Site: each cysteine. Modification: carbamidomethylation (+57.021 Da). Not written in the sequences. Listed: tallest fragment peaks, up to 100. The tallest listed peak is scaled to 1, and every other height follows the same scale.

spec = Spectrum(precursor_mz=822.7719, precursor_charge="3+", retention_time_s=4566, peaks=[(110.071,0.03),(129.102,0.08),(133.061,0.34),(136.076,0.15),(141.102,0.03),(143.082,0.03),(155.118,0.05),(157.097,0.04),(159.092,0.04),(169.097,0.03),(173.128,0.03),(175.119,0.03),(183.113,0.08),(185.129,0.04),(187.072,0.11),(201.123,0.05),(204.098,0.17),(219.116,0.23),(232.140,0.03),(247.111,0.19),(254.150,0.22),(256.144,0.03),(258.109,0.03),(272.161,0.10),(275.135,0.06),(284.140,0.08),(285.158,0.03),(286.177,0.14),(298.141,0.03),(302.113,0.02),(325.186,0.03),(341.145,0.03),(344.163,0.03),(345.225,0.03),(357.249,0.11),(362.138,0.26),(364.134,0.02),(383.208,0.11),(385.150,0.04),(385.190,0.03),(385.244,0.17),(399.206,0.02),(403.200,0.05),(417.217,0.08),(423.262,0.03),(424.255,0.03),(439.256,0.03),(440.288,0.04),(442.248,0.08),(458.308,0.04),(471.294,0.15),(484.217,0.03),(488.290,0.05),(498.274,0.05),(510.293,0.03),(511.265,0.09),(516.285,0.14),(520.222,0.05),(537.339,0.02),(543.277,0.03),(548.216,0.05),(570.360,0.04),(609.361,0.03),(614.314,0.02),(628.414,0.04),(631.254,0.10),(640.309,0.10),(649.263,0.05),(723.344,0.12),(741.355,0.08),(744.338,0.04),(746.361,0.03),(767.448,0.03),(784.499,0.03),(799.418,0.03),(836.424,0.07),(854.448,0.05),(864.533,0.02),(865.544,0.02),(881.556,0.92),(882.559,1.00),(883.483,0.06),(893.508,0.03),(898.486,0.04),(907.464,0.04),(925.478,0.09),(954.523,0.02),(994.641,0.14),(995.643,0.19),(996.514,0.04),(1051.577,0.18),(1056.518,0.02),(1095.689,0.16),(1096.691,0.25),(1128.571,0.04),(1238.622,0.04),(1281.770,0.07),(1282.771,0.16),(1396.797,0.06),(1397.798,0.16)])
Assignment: GVQPLLDAVVEYMPAPTDVPNIK
Confidence: 90%
PTMs: none
Elemental formula: C112H180N26O34S
Theoretical neutral mass: 2465.2876 Da
Precursor mass error: +2.5 ppm
Explained intensity: 10%
Bonds covered: 8 of 22
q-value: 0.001
Observed mass: 2465.294 Da
Stretches of unproven order: G1-V2, P4-V9, V10-M13, P16-D18, P20-K23
Fragment assignments: 471.29 (y4+), 570.36 (y5+), 883.48 (y8+), 442.25 (y8++), 954.52 (y9+), 1051.58 (y10+), 157.10 (b2+), 285.16 (b3+), 893.51 (b9+), 129.10 (a2+), 136.08 (imm(Y))
Probably co-isolated: M[Oxidation]VDWTIPGVAVILGR, 2+, precursor 821.95. Ions: 175.12 (y1+), 232.14 (y2+), 247.11 (b2+), 345.23 (y3+), 362.14 (b3+), 458.31 (y4+), 548.22 (b4+), 628.41 (y6+), 649.26 (b5+), 784.50 (y8+), 881.56 (y9+), 994.64 (y10+), 1095.69 (y11+), 1281.77 (y12+), 1396.80 (y13+)

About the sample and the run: Proteolysis: trypsin. Acquisition: HCD on Orbitrap Exploris 480.